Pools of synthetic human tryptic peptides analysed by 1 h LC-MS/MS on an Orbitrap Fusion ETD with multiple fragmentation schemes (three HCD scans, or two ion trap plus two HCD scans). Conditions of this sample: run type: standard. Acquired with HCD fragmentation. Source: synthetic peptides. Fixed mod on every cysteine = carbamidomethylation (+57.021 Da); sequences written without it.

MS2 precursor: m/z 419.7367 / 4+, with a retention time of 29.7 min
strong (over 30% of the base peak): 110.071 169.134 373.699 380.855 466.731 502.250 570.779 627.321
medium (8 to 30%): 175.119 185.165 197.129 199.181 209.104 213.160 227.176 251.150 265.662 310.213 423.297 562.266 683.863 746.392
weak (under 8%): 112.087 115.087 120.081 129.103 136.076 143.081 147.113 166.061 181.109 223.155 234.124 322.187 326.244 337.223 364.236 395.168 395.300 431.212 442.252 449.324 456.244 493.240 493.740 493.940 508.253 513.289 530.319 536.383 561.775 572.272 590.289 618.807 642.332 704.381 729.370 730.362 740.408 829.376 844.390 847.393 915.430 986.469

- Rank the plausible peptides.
  PVLLLHAADSEAQRR
How sure: 0.99
Next best: none in contention

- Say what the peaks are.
  imm(H) (110.07), imm(R-NH3) (112.09), int AA-CO (115.09), int AA (143.08), a2 (169.13), y1 (175.12), int HA-CO (181.11), int VL-CO (185.17), b2 (197.13), int LL-CO (199.18), int HA (209.10), int VL (213.16), int LH-CO (223.16), int LL (227.18), int LH (251.15), y4++ (265.66), b3 (310.21), int LHA (322.19), int VLL (326.24), b6++ (337.22), int LLH (364.24), y6++ (373.70), y10+++ (380.86), int HAAD (395.17), a4 (395.30), b4 (423.30), y7++ (431.21), y3-NH3 (442.25), y12+++ (456.24), y8++ (466.73), y9-H2O++ (493.24), y9-NH3++ (493.74), y13+++ (493.94), y9++ (502.25), y4-NH3 (513.29), y4 (530.32), b5 (536.38), y10-H2O++ (561.78), y10-NH3++ (562.27), y10++ (570.78), y11-NH3++ (618.81), y11++ (627.32), y5-NH3 (642.33), y12++ (683.86), y6-NH3 (729.37), y13++ (740.41), y6 (746.39), y7-NH3 (844.39), y8-NH3 (915.43), y9-NH3 (986.47)

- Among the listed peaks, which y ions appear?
  y1, y4, y6, y7, y8, y9, y10, y11, y12 and y13.

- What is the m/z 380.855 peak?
  That's y10+++ at m/z 380.855, in other words the last 10 residues (HAADSEAQRR), charge 3+.

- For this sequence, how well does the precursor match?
  The m/z should be 419.7364 in theory, so the error is +0.7 ppm.

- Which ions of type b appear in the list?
  b2, b3, b4, b5 and b6.